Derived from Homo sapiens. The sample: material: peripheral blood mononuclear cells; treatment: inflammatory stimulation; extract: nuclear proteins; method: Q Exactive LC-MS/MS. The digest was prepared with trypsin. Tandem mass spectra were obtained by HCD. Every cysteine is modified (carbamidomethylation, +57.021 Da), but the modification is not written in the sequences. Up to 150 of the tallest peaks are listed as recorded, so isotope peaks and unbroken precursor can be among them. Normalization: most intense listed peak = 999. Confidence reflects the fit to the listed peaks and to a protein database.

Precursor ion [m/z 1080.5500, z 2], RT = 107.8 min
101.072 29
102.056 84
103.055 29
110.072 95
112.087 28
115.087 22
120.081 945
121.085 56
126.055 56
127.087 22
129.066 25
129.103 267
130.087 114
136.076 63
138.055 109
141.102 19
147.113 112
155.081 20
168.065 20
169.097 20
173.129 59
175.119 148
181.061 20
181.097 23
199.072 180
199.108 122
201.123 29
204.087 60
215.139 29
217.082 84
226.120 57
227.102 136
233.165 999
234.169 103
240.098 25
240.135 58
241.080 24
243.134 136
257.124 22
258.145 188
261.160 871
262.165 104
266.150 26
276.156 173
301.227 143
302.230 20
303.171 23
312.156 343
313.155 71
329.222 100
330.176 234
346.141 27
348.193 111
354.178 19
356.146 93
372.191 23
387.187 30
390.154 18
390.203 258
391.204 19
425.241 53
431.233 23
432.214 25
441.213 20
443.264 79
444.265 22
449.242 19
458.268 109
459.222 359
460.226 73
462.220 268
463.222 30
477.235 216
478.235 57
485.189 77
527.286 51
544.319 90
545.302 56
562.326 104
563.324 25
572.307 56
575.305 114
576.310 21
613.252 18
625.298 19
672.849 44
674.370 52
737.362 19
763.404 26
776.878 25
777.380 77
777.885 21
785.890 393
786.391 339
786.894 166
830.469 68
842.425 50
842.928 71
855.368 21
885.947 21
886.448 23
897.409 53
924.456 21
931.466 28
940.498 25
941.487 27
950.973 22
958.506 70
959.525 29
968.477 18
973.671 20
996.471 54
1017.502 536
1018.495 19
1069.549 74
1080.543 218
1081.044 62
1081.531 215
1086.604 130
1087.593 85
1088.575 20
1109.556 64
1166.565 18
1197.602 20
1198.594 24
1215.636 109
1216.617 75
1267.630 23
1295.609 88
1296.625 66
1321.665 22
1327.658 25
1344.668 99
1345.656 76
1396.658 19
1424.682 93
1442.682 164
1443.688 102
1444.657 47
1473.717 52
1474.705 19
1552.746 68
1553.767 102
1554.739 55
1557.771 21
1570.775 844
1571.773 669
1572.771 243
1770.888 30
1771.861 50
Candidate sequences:
- FLESLPEEEQQRVLGEEK	0.99
Mods: none
Elemental formula: C94H150N24O34
Monoisotopic mass: 2159.0746 Da
Share of listed intensity explained: 66%
Bonds covered: 13 of 17
Protein match: Nucleolar transcription factor 1 (UBTF, P17480)
Organism: Homo sapiens
Order not shown by the fragments: F1-L2, E9-Q11, G15-E16
Peaks accounted for: immonium Q 101.07 | immonium E 102.06 | immonium R-NH3 112.09 | immonium F 120.08 | immonium F+i 121.09 | y1-H2O 129.10 | y1-NH3 130.09 | y1 147.11 | int SL-CO 173.13 | int ES-H2O 199.07 | int PE-CO 199.11 | int SL 201.12 | int LE-CO 215.14 | int ES 217.08 | int PE 227.10 | a2 233.17 | a2+i 234.17 | int LE 243.13 | int QQ 257.12 | y2-H2O 258.15 | b2 261.16 | b2+i 262.17 | y2 276.16 | int PEE 356.15 | b3-H2O 372.19 | y3-H2O 387.19 | b3 390.20 | b3+i 391.20 | a4 449.24 | b4-H2O 459.22 | b4-H2O+i 460.23 | y4 462.22 | y4+i 463.22 | b4 477.24 | b4+i 478.24 | int PEEE 485.19 | b5-H2O 572.31 | y5 575.31 | y5+i 576.31 | int PEEEQ 613.25 | y11^2 672.85 | y6 674.37 | y12^2 737.36 | y13-H2O^2 776.88 | y13-NH3^2 777.38 | y13-NH3^2+i 777.89 | y13^2 785.89 | y13^2+i 786.39 | y13^2+2i 786.89 | y7 830.47 | y14^2 842.43 | y14^2+i 842.93 | y15^2 885.95 | y15^2+i 886.45 | precursor^2 1080.54 | precursor^2+i 1081.04 | y10 1215.64 | y11-NH3 1327.66 | y11 1344.67 | y12 1473.72 | y13 1570.78 | y13+i 1571.77 | y13+2i 1572.77 | y15 1770.89